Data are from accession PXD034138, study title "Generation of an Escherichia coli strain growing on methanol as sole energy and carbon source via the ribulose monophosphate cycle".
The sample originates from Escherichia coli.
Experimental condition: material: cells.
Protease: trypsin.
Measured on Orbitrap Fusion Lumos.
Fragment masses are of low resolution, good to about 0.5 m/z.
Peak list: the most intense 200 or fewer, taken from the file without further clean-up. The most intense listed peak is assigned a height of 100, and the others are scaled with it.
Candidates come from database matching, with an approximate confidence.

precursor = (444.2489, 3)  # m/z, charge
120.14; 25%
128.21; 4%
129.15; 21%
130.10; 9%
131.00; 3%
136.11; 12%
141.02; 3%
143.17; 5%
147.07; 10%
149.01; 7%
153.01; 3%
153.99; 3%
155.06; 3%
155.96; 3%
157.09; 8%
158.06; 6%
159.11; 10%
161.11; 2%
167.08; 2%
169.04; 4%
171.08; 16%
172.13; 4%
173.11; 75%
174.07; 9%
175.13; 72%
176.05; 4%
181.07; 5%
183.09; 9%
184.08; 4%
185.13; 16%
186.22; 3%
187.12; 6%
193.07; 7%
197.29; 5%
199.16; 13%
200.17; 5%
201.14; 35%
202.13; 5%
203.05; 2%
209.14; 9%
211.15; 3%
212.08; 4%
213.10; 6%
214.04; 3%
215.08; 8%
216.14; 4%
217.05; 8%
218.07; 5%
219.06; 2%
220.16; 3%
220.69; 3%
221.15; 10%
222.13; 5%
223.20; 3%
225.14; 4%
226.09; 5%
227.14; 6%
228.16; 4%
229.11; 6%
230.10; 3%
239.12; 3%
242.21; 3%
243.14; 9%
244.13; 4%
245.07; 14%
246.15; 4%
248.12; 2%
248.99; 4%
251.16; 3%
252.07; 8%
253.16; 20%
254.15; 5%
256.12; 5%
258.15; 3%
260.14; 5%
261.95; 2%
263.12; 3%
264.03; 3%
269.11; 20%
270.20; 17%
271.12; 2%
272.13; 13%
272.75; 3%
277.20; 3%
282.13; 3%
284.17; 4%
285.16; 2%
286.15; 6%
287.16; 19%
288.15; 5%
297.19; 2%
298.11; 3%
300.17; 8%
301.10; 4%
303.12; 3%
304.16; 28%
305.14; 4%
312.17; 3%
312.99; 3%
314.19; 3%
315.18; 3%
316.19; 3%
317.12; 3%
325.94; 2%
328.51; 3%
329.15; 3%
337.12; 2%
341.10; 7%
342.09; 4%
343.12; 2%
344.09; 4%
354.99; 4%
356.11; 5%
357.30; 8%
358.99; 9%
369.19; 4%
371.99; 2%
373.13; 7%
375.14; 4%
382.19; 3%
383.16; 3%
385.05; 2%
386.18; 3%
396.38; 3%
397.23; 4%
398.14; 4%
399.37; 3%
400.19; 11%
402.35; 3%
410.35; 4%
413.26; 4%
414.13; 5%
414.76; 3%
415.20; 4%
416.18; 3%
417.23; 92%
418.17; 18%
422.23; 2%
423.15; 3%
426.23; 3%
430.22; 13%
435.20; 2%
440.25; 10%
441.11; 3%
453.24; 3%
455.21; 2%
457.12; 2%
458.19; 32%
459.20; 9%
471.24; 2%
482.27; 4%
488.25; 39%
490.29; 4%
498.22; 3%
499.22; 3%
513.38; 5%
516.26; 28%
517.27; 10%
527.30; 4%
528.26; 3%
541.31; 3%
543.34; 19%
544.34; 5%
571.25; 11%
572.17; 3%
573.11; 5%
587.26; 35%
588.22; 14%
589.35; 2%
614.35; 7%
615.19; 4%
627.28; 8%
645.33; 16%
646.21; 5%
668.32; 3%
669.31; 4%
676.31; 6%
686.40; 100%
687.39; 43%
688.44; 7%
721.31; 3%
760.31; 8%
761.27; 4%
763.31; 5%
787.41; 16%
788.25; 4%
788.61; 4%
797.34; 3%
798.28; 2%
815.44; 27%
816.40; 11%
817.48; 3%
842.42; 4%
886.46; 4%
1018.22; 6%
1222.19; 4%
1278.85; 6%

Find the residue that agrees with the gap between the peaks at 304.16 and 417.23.
Between the peaks lies a gap of 113.07, matching leucine or isoleucine (L/I), for which the residue mass is 113.08.

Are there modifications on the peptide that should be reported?
Modifications to report: none.

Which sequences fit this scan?
LRSTLDEVIER (almost certain, 99%)

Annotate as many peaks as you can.
y1 (175.13) | y2 (304.16) | y3 (417.23) | y3^2 (209.14) | y4 (516.26) | y5 (645.33) | y6 (760.31) | y8^2 (488.25) | b3 (357.30) | b5 (571.25) | b6 (686.40) | b7 (815.44) | y1-H2O (157.09) | y2-NH3 (287.16) | y3-NH3 (400.19) | b2-NH3 (253.16) | b4-H2O (440.25) | a2 (242.21) | b4 or b8^2 (458.19) | y3 iso1 (418.17) | b4-H2O iso1 (441.11) | y4 iso1 (517.27) | b5 iso1 (572.17) | y5 iso1 (646.21) | b6 iso1 (687.39) | y6 iso1 (761.27) | b7 iso1 (816.40)

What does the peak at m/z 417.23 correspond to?
Assignment for m/z 417.23: y3, i.e. the last 3 residues (IER), charge 1+.